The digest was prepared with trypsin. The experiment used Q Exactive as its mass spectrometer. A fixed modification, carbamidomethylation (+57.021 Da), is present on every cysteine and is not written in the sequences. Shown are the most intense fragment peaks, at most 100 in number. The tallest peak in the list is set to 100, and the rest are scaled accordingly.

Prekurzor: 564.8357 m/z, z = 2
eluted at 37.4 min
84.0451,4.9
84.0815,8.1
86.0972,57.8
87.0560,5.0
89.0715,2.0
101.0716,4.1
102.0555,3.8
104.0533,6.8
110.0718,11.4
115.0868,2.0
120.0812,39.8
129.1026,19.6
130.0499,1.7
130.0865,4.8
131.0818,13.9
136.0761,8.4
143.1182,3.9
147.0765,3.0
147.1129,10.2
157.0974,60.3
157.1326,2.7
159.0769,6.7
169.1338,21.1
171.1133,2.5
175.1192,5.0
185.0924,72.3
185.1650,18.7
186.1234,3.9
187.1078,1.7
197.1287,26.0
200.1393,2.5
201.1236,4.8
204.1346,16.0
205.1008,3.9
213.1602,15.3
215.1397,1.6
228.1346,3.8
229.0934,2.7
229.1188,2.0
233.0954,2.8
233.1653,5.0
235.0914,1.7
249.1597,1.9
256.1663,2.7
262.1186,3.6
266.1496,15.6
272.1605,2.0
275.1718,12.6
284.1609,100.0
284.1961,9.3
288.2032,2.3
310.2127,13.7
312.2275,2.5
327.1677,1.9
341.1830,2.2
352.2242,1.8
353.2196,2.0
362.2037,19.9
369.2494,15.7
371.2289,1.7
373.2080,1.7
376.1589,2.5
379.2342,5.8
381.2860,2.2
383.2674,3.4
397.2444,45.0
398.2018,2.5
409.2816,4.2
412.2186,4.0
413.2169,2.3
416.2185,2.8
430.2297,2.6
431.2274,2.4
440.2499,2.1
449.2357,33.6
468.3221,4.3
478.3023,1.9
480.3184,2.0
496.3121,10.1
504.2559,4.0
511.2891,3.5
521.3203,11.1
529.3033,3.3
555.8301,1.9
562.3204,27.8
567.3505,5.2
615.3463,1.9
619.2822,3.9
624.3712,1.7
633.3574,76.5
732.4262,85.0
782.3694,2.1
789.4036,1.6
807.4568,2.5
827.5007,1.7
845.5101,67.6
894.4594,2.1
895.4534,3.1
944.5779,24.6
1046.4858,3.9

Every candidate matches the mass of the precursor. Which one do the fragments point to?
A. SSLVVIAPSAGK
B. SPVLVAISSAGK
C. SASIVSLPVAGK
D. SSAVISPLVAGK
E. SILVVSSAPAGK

B, peptide SPVLVAISSAGK. Tally of matched b and y ions: 5 for A, 16 for B, 5 for C, 4 for D and 5 for E.

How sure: confident, 99%
Annotated peaks: 84.0815 is immonium K-17 | 86.0972 is immonium L/I | 129.1026 is y1-18 | 130.0865 is y1-17 | 131.0818 is int. SA-28 | 143.1182 is int. VA-28 | 147.1129 is y1 | 157.0974 is a2 | 159.0769 is int. SA | 169.1338 is int. PV-28 | 171.1133 is int. VA | 185.0924 is b2 | 185.1650 is int. VL-28 | 186.1234 is y2-18 | 187.1078 is y2-17 | 197.1287 is int. PV | 201.1236 is int. IS | 204.1346 is y2 | 213.1602 is int. VL | 256.1663 is a3 | 266.1496 is b3-18 | 272.1605 is int. AIS | 275.1718 is y3 | 284.1609 is b3 | 284.1961 is int. LVA | 310.2127 is int. PVL | 312.2275 is int. VLV | 362.2037 is y4 | 369.2494 is a4 | 371.2289 is int. VAIS | 379.2342 is b4-18 | 383.2674 is int. VLVA | 397.2444 is b4 | 409.2816 is int. PVLV | 431.2274 is y5-18 | 449.2357 is y5 | 468.3221 is a5 | 478.3023 is b5-18 | 480.3184 is int. PVLVA | 496.3121 is b5 | 521.3203 is y11^2 | 555.8301 is parent-18^2 | 562.3204 is y6 | 567.3505 is b6 | 615.3463 is y7-18 | 633.3574 is y7 | 732.4262 is y8 | 827.5007 is y9-18 | 845.5101 is y9 | 944.5779 is y10